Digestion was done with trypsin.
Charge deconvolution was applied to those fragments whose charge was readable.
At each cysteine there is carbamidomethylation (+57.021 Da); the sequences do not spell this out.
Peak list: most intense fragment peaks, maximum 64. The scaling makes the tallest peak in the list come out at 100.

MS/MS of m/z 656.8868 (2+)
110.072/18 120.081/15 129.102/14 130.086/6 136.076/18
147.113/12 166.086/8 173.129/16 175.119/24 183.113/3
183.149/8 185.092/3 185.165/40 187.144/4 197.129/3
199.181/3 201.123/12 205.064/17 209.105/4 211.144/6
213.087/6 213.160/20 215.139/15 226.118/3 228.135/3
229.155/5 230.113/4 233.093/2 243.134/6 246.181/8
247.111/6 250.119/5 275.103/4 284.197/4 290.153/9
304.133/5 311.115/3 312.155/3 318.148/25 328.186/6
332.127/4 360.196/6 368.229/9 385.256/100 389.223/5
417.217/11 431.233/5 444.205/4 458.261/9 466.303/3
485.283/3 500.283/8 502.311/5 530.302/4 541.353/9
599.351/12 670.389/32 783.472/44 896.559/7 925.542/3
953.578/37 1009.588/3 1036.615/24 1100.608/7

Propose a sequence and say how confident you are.
IVM(+15.99)GLLAVDPLR
Match confidence: 0.99
Next best: n/a

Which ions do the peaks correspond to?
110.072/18[?] 120.081/15[?] 129.102/14[?] 130.086/6[?] 136.076/18[?]
147.113/12[?] 166.086/8[?] 173.129/16[?] 175.119/24[y1] 183.113/3[?]
183.149/8[int(PL-CO)] 185.092/3[int(DP-CO)] 185.165/40[a2] 187.144/4[?] 197.129/3[?]
199.181/3[?] 201.123/12[?] 205.064/17[int(M(+15.99)G)] 209.105/4[?] 211.144/6[int(PL)]
213.087/6[int(DP)] 213.160/20[b2] 215.139/15[?] 226.118/3[?] 228.135/3[?]
229.155/5[?] 230.113/4[?] 233.093/2[?] 243.134/6[?] 246.181/8[?]
247.111/6[int(VM(+15.99))] 250.119/5[?] 275.103/4[?] 284.197/4[int(GLL)] 290.153/9[?]
304.133/5[int(VM(+15.99)G)] 311.115/3[?] 312.155/3[int(VDP)] 318.148/25[int(M(+15.99)GL)] 328.186/6[?]
332.127/4[?] 360.196/6[b3] 368.229/9[y3-NH3] 385.256/100[y3] 389.223/5[a4]
417.217/11[b4] 431.233/5[int(M(+15.99)GLL)] 444.205/4[?] 458.261/9[?] 466.303/3[b5-CH4SO]
485.283/3[?] 500.283/8[y4] 502.311/5[?] 530.302/4[b5] 541.353/9[?]
599.351/12[y5] 670.389/32[y6] 783.472/44[y7] 896.559/7[y8] 925.542/3[?]
953.578/37[y9] 1009.588/3[?] 1036.615/24[y10-CH4SO] 1100.608/7[y10]

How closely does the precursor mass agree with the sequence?
Theoretical m/z = 656.8865, thus error = +0.5 ppm.

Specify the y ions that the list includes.
y1, y3, y4, y5, y6, y7, y8, y9 and y10.